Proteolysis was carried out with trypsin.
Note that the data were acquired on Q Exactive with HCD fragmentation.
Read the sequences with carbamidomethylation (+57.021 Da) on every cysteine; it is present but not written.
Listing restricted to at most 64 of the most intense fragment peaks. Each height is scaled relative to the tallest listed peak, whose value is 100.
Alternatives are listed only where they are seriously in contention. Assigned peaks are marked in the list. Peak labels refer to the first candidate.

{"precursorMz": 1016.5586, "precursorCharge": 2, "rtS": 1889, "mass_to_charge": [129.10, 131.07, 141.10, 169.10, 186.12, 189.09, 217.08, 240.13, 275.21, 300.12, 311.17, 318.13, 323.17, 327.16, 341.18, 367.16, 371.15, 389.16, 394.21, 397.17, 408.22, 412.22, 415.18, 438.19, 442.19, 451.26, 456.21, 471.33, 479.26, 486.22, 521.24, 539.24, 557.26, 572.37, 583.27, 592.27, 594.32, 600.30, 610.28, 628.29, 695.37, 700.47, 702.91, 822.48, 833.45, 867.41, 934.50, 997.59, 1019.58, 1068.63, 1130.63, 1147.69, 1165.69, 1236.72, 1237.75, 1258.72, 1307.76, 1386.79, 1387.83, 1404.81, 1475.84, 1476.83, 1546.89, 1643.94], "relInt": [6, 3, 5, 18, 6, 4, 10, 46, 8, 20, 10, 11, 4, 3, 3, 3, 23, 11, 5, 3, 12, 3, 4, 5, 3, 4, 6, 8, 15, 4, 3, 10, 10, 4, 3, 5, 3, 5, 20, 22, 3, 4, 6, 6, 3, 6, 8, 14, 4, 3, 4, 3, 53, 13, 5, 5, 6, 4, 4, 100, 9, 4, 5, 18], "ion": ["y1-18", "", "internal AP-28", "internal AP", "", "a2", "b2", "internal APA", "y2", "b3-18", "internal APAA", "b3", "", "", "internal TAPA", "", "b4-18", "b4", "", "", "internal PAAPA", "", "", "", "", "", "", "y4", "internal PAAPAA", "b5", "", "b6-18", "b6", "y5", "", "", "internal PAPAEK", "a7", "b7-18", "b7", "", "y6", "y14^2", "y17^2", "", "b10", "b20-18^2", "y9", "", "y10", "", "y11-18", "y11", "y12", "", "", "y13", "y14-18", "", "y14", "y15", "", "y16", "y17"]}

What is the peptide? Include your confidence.
1. SETAPAAPAAPAPAEKTPVKK [confident, 99%]